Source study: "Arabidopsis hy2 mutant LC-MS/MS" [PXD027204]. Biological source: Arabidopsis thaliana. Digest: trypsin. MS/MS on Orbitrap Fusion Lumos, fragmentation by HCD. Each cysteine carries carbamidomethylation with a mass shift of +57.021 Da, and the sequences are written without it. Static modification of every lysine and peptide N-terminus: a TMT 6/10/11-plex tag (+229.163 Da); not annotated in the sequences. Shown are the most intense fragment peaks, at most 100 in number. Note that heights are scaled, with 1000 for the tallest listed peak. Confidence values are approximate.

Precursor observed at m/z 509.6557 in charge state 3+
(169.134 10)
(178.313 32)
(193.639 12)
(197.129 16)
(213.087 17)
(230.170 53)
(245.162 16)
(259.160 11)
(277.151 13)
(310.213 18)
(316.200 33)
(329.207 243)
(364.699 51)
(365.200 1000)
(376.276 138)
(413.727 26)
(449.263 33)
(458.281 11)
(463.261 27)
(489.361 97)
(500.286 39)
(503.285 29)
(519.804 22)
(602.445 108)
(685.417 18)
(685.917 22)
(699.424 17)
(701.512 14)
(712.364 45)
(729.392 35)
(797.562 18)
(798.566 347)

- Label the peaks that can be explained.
  y1	376.276
y2	489.361
y3	602.445
y4	701.512
y5	798.566
b1++	193.639
b2++	259.160
b4	729.392
b4++	365.200
b5++	413.727
b6++	463.261
b7++	519.804
b2-NH3	500.286
b4-NH3	712.364
PV-CO internal	169.134
PV internal	197.129
PD internal	213.087
PVL internal	310.213
whole tag	230.170

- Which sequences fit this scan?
  RMPDPVLIK (confident, 99%)